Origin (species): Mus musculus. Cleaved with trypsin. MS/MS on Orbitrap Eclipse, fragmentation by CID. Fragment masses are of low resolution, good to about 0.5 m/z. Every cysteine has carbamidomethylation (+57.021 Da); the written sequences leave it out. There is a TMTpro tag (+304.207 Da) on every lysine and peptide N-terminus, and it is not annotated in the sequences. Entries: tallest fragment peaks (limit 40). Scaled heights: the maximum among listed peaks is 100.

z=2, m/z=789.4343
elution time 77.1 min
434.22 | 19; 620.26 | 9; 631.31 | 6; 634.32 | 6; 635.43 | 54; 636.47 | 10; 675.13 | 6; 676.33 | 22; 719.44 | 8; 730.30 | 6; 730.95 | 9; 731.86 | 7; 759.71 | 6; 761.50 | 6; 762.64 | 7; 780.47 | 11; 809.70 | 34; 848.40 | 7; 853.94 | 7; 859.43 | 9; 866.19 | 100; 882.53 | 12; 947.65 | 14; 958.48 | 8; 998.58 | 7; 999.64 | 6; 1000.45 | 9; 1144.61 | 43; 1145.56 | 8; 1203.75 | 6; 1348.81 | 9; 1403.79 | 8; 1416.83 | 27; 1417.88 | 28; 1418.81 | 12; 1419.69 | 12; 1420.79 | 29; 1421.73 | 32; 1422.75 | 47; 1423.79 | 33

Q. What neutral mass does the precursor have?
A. The calculation (m/z − 1.00728) × 2 returns 1576.854 Da.

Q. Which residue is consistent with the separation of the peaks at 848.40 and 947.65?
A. Subtraction gives 99.25, which matches the residue mass of valine (V) (99.07).

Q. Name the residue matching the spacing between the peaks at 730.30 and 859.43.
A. The spacing comes out at 129.13. That corresponds to glutamate (E), residue mass 129.04.

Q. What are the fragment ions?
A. {"434.22": "b1", "620.26": "b2", "631.31": "y5", "719.44": "b3", "730.30": "y6", "780.47": "prec-H2O^2+", "848.40": "b4", "859.43": "y7", "947.65": "b5", "958.48": "y8", "1144.61": "y9", "1403.79": "b9"}

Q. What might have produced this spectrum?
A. EWVEVSQLQR
Reliability: 99%
Alternative assignments: none

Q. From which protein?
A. 7-alpha-hydroxycholest-4-en-3-one 12-alpha-hydroxylase (Cyp8b1, O88962), residues 224 to 233.

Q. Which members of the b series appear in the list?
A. b1, b2, b3, b4, b5 and b9.

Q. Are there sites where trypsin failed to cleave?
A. Missed sites: 0.

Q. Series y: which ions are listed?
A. y5, y6, y7, y8 and y9.